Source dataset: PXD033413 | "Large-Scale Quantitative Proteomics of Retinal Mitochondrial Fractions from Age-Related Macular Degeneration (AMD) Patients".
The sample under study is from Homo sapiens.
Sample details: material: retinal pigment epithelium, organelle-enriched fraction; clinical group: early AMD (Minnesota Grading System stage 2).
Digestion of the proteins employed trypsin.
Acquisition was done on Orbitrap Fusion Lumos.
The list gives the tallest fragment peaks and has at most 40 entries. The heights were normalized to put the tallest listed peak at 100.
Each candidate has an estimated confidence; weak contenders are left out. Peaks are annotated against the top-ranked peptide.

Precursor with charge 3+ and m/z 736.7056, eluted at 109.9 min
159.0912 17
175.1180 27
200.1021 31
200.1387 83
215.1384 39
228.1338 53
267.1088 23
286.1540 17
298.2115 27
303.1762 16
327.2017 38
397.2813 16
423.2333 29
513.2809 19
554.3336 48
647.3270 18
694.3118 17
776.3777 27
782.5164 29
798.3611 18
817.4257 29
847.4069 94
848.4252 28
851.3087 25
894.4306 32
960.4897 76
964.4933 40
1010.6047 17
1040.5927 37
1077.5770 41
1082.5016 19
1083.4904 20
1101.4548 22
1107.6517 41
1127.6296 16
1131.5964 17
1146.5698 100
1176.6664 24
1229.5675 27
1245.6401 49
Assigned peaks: y7 = 782.5164, y9 +PM = 1010.6047, y10 +P = 1107.6517, y10++ = 554.3336, b2 +HE = 267.1088, b6 = 851.3087, b8 +LH = 1101.4548
First choice: HENC[+57.0215]YFLHPPMPALLQLK (prob. 0.90)
Calculated mass: 2207.1020 Da | Precursor mass error: -3.2 ppm | Cleavages seen: 5 of 17 | Protein match: NAD-capped RNA hydrolase NUDT12 (NUDT12, Q9BQG2) | Protein positions: 244-261 | Organism: Homo sapiens | Precursor neutral mass: 2207.095 Da | Order not fixed by the main ion series: H1-E2, N3-F6, L7-H8, P10-M11, P12-K18
Likely co-fragmented peptide: NIVWIAEC[+57.0215]IAQR (2+), giving y1 = 175.1180, b2 = 228.1338, y2 = 303.1762, b3 = 327.2017, b4 = 513.2809, y5 = 647.3270, y7 = 847.4069, y8 = 960.4897, y9 = 1146.5698, y10 = 1245.6401